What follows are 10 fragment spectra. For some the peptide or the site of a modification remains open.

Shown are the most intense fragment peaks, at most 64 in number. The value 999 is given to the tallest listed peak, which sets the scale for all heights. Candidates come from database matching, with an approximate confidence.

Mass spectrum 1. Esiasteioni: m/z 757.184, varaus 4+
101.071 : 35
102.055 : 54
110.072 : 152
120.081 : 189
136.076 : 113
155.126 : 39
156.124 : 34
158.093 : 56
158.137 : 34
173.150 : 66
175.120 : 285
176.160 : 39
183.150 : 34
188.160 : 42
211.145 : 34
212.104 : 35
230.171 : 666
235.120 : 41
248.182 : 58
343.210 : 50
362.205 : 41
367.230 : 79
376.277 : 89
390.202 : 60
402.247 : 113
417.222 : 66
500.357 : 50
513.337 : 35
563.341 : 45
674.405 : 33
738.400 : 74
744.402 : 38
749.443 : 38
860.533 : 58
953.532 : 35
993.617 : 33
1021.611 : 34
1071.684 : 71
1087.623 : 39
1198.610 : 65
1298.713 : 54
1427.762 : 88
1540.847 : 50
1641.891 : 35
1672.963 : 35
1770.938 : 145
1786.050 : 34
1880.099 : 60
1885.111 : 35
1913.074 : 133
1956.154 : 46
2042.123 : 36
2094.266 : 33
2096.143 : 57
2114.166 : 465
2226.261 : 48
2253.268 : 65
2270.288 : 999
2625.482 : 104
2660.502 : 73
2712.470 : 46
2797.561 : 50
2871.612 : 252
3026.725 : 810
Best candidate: [+229.1629]-HLEEIVEK[+229.1629]LK[+229.1629]GELESSDQVR (60%)
Explained peaks: y1+ (175.120), y3+ (402.247), b1+ (367.230), b4+ (738.400), y1-NH3+ (158.093), y16-H2O+ (2270.288), imm Q (101.071), imm E (102.055), imm H (110.072), cleaved tag (230.171)

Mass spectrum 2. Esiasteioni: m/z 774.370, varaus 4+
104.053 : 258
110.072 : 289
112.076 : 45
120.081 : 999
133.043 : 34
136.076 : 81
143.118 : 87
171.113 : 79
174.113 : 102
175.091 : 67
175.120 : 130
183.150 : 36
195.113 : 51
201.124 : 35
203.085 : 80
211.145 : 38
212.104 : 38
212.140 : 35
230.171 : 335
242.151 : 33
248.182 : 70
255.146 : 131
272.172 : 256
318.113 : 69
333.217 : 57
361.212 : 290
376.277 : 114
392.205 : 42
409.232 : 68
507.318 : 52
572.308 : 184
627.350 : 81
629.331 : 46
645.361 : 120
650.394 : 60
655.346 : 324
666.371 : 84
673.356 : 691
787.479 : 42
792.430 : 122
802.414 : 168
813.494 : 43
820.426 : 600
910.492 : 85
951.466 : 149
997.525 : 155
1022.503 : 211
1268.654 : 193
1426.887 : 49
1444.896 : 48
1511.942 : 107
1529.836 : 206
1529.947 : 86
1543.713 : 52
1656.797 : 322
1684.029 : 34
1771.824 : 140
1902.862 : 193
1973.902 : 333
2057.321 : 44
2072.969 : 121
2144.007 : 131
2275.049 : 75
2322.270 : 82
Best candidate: [+229.1629]-MPNTFMAVAMDLC[+57.0215]DRDSPFGSIHPR (99%)
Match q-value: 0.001
Explained peaks: y1+ (175.120), y2+ (272.172), y3+ (409.232), y6+ (666.371), y8+ (910.492), y9+ (997.525), y11+ (1268.654), y13+ (1543.713), y14+ (1656.797), y15+ (1771.824), y16+ (1902.862), y17+ (1973.902), y18+ (2072.969), y19+ (2144.007), y20+ (2275.049), b1+ (361.212), b3+ (572.308), b4+ (673.356), b5+ (820.426), b6+ (951.466), b7+ (1022.503), y2-NH3+ (255.146), y3-NH3+ (392.205), b4-H2O+ (655.346), b5-H2O+ (802.414), a1+ (333.217), a4+ (645.361), a5+ (792.430), int(AV-CO) (143.118), int(AV) (171.113), int(MA-CO) (175.091), int(SI) (201.124), int(MA) (203.085), int(PN) (212.104), int(AVA) (242.151), int(AMD) (318.113), imm M (104.053), imm H (110.072), imm F (120.081), imm C(cam) (133.043), cleaved tag (230.171)

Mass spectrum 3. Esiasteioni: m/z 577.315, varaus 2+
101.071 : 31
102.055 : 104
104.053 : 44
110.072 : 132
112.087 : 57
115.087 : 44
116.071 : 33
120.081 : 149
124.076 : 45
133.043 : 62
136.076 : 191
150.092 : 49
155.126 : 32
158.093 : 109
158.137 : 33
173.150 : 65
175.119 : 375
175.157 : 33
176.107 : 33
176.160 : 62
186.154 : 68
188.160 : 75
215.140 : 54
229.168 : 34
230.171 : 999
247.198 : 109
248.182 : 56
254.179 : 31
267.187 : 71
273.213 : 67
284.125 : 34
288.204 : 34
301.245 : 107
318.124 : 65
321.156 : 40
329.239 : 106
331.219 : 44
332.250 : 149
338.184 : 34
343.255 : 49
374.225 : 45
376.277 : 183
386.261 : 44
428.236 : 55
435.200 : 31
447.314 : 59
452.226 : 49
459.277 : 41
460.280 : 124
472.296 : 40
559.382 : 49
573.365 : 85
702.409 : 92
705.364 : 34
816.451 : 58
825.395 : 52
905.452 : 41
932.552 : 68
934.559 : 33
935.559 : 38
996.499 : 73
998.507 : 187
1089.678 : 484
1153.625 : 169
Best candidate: [+229.1629]-VMLENYR (98%)
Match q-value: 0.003
Explained peaks: y1+ (175.119), y2+ (338.184), y3+ (452.226), y6+ (825.395), b1+ (329.239), b2+ (460.280), b3+ (573.365), b4+ (702.409), b5+ (816.451), y1-NH3+ (158.093), y2-NH3+ (321.156), y3-NH3+ (435.200), a1+ (301.245), parent+ (1153.625), imm E (102.055), imm M (104.053), imm R-NH3 (112.087), imm Y (136.076), cleaved tag (230.171)

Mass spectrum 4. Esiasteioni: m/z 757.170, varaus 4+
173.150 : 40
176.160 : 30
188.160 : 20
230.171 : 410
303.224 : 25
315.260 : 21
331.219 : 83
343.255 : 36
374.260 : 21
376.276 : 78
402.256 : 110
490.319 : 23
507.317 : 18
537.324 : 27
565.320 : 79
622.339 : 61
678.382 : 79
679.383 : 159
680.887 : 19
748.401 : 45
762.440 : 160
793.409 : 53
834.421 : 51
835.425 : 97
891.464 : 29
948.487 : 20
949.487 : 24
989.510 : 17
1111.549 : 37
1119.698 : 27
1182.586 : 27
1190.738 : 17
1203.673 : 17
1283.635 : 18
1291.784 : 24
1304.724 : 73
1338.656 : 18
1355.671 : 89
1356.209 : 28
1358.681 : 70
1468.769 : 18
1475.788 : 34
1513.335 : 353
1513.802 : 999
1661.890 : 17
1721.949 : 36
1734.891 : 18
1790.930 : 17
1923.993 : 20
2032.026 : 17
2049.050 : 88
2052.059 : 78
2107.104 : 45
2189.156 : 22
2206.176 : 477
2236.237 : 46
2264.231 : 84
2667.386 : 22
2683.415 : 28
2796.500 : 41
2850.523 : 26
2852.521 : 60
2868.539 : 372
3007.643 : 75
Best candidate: [+229.1629]-LSNSNSK[+229.1629]DGNMQTAK[+229.1629]PSAMK[+229.1629] (90%)
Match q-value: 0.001
Explained peaks: y1+ (376.276), y2+ (507.317), y5+ (762.440), y6+ (1119.698), y7+ (1190.738), y8+ (1291.784), y12+ (1721.949), y19+ (2683.415), b1+ (343.255), b8+ (1304.724), b10+ (1475.788), b12+ (1734.891), b15+ (2264.231), a1+ (315.260), a15+ (2236.237), parent++ (1513.335), cleaved tag (230.171)

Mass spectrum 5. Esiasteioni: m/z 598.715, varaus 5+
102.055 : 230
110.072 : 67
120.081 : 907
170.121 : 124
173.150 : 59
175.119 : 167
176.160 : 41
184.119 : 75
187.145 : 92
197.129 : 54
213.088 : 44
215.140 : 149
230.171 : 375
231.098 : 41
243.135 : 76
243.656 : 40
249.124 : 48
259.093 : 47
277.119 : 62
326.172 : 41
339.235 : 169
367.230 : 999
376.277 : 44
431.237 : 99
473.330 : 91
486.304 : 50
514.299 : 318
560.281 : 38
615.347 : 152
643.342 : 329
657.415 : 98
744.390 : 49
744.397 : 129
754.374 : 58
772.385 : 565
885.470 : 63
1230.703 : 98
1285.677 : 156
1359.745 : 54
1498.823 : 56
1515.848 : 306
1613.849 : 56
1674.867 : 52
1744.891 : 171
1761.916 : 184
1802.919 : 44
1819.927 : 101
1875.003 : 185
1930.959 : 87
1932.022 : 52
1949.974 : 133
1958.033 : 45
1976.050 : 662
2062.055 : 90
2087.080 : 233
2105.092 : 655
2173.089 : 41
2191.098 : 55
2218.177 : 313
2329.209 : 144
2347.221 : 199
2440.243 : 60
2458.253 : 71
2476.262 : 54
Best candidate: [+229.1629]-HFEELETIMDREK[+229.1629]EALEQQR (99%)
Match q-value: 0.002
Explained peaks: y1+ (175.119), y3+ (431.237), y4+ (560.281), y6+ (744.397), y8+ (1230.703), y9+ (1359.745), y10+ (1515.848), y12+ (1761.916), y13+ (1875.003), y14+ (1976.050), y15+ (2105.092), y16+ (2218.177), y17+ (2347.221), y18+ (2476.262), b1+ (367.230), b1++ (184.119), b2+ (514.299), b3+ (643.342), b4+ (772.385), b5+ (885.470), y10-NH3+ (1498.823), y11-NH3+ (1613.849), y12-NH3+ (1744.891), y14-H2O+ (1958.033), y15-H2O+ (2087.080), y17-H2O+ (2329.209), y18-H2O+ (2458.253), b4-H2O+ (754.374), a1+ (339.235), a2+ (486.304), a3+ (615.347), a4+ (744.390), int(TI-CO) (187.145), int(TI-H2O) (197.129), int(ET-H2O) (213.088), int(TI) (215.140), int(ET) (231.098), int(EL) (243.135), int(FE-CO) (249.124), int(EE) (259.093), int(FE) (277.119), imm E (102.055), imm H (110.072), imm F (120.081), cleaved tag (230.171)

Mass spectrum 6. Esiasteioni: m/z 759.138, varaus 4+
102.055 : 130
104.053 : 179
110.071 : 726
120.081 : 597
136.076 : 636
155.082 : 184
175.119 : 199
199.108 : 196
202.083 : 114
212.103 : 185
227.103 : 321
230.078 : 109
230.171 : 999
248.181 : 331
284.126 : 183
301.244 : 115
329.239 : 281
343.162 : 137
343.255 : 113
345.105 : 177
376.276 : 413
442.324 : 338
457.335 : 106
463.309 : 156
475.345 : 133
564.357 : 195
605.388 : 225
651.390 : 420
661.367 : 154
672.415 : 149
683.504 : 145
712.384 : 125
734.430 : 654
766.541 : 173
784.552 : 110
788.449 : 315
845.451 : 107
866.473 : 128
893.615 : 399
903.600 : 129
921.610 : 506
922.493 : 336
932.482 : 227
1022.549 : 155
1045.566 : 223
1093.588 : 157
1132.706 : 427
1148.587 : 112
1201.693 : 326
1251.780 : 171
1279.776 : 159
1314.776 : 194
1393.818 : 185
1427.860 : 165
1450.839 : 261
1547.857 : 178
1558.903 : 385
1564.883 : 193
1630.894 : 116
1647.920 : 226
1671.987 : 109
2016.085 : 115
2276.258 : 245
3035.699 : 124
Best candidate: [+229.1629]-VLYEMGPEYSSNVELASFHSTSK[+229.1629] (99%)
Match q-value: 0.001
Explained peaks: y1+ (376.276), y2+ (463.309), y3+ (564.357), y4+ (651.390), y5+ (788.449), y7+ (1022.549), y8+ (1093.588), b1+ (329.239), b2+ (442.324), b3+ (605.388), b4+ (734.430), b6+ (922.493), b8+ (1148.587), a1+ (301.244), int(GPE) (284.126), int(NVE) (343.162), imm E (102.055), imm M (104.053), imm H (110.071), imm F (120.081), imm Y (136.076), cleaved tag (230.171)

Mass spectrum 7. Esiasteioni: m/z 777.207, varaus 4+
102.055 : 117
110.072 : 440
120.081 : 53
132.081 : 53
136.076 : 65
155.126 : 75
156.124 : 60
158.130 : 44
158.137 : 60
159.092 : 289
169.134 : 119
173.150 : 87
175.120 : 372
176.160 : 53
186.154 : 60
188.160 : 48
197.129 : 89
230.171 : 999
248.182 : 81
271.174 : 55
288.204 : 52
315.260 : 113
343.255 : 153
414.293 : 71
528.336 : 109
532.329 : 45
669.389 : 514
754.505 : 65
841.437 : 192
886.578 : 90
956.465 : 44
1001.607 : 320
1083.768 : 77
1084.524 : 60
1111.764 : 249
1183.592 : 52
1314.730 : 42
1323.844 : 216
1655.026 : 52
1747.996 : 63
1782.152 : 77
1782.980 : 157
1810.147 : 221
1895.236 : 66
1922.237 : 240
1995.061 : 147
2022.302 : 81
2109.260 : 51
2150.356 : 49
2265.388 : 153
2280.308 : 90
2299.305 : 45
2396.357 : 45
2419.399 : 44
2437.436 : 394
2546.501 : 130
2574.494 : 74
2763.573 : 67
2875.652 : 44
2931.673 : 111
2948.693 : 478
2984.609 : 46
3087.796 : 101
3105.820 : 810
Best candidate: [+229.1629]-IANLLK[+229.1629]PDK[+229.1629]EIVQDGDHMIIR (99%)
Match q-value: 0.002
Explained peaks: y1+ (175.120), y2+ (288.204), y4+ (532.329), y5+ (669.389), y7+ (841.437), y8+ (956.465), y9+ (1084.524), y10+ (1183.592), y13+ (1782.980), y15+ (1995.061), y20+ (2763.573), b1+ (343.255), b2+ (414.293), b3+ (528.336), b5+ (754.505), b6+ (1111.764), b8+ (1323.844), b10+ (1810.147), b12+ (2022.302), b13+ (2150.356), b14+ (2265.388), b16+ (2437.436), b17+ (2574.494), y2-NH3+ (271.174), a1+ (315.260), a6+ (1083.768), a10+ (1782.152), a17+ (2546.501), parent+ (3105.820), imm E (102.055), imm H (110.072), cleaved tag (230.171)

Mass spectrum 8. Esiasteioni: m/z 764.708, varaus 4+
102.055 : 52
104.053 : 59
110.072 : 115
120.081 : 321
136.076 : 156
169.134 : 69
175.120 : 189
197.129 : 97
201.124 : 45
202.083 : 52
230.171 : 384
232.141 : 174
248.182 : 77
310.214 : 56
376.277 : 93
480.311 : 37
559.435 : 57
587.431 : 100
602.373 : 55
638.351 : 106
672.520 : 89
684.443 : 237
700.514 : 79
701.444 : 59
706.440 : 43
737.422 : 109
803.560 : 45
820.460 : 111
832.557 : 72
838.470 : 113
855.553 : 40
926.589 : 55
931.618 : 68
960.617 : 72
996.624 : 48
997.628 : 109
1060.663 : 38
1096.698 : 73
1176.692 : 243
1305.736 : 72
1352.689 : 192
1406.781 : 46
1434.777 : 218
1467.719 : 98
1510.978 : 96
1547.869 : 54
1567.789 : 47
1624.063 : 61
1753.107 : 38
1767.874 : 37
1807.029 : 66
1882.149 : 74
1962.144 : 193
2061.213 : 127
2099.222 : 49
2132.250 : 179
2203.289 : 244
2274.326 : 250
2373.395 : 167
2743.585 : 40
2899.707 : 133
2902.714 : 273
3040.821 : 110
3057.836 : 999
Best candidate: [+229.1629]-K[+229.1629]IMQTDEEIGK[+229.1629]VAAAVPVIISR (90%)
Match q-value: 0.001
Explained peaks: y1+ (175.120), y6+ (684.443), y10+ (996.624), b1+ (587.431), b2+ (700.514), b4++ (480.311), b5+ (1060.663), a1+ (559.435), a2+ (672.520), a3+ (803.560), imm E (102.055), imm M (104.053), cleaved tag (230.171)

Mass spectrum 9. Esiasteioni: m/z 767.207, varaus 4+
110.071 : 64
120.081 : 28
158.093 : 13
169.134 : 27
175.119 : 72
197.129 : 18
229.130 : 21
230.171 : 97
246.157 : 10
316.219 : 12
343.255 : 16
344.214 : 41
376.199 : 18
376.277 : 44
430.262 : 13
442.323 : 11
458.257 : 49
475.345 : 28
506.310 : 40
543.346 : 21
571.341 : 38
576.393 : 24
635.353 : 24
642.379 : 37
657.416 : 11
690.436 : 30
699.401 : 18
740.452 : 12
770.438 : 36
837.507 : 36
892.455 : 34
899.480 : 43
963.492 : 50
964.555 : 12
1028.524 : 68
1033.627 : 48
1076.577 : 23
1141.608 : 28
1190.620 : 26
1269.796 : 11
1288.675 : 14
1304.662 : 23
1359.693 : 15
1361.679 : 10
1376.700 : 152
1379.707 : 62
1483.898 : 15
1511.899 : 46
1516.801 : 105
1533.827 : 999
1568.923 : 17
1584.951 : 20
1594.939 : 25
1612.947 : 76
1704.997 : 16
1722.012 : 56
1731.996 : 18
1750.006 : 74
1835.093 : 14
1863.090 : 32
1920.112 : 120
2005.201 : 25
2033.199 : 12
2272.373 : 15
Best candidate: [+229.1629]-LVGGTTPGK[+229.1629]GGQTHLGLPVFNTVK[+229.1629] (99%)
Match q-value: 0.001
Explained peaks: y1+ (376.277), y2+ (475.345), y3+ (576.393), y4+ (690.436), y5+ (837.507), y7+ (1033.627), b1+ (343.255), b2+ (442.323), b5+ (657.416), b9+ (1269.796), b12+ (1511.899), b13+ (1612.947), b14+ (1750.006), b15+ (1863.090), b16+ (1920.112), b17+ (2033.199), b6-H2O+ (740.452), b13-H2O+ (1594.939), b14-H2O+ (1731.996), a12+ (1483.898), a13+ (1584.951), a14+ (1722.012), a15+ (1835.093), a17+ (2005.201), imm H (110.071), imm F (120.081), cleaved tag (230.171)

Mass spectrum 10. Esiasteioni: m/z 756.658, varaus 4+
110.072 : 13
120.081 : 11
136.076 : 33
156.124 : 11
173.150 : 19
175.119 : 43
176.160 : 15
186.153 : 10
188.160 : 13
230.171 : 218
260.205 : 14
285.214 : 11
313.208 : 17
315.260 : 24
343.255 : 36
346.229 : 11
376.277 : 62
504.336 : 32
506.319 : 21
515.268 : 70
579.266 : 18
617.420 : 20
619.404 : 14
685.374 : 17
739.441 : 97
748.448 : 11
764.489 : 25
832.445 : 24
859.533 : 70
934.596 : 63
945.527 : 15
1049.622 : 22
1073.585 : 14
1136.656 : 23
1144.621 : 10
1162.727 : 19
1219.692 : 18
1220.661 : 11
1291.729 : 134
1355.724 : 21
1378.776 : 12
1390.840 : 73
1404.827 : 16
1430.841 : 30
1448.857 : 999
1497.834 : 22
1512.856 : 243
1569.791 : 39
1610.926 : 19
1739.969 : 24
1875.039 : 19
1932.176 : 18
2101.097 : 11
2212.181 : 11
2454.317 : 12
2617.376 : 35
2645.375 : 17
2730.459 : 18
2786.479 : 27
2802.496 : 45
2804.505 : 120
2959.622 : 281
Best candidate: [+229.1629]-IYLEGK[+229.1629]IDYGEYM[+15.9949]DK[+229.1629]NNVR (90%)
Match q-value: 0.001
Explained peaks: y1+ (175.119), y5+ (859.533), b1+ (343.255), b2+ (506.319), b3+ (619.404), b4+ (748.448), b6+ (1162.727), b8+ (1390.840), b10+ (1610.926), b11+ (1739.969), y8-CH4SO+ (1220.661), y11-CH4SO+ (1569.791), y15-CH4SO+ (2212.181), y17-CH4SO+ (2454.317), y18-CH4SO+ (2617.376), b14-CH4SO+ (2101.097), a1+ (315.260), imm Y (136.076), cleaved tag (230.171)

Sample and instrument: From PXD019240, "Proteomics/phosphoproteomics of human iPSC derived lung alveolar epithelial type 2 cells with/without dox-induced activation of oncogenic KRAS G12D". Sample origin: Homo sapiens. Digestion of the proteins employed trypsin. Tandem mass spectra were obtained on Q Exactive HF-X. Processing: isotope clusters collapsed and converted to charge 1; other peaks left as measured.